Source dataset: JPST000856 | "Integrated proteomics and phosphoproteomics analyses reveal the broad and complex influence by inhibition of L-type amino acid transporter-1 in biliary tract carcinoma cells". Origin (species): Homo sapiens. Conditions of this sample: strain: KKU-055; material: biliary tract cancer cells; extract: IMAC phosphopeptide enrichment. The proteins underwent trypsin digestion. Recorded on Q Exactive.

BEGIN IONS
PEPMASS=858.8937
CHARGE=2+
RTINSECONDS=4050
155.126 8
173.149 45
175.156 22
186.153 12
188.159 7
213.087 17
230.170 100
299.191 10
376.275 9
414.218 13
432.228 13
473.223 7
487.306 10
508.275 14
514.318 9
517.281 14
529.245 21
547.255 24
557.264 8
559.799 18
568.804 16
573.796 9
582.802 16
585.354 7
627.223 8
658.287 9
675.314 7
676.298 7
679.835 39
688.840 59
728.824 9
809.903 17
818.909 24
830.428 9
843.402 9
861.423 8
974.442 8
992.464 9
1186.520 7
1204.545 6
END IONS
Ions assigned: 230.17 tag ion | 414.22 b2-H3PO4+ | 473.22 y4+ | 508.28 b5-H3PO4++ | 529.25 b3-H3PO4+ | 557.26 b5++ | 573.80 b6-H3PO4++ | 627.22 b3+ | 658.29 b4-H3PO4+ | 679.84 b8-H3PO4++ | 728.82 b8++ | 809.90 parent-H3PO4++
Peptide call: [+229.1629]-S[+79.9663]DDEK[+229.1629]MPDLE
Conf.: 0.99
Mass error: -0.1 ppm; Cleavages seen: 4 of 9; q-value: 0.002; Source protein: Prostaglandin E synthase 3 (PTGES3, Q15185); Protein's organism: Homo sapiens; Precursor neutral mass: 1715.773 Da; Peptide ends: one end was not made by the enzyme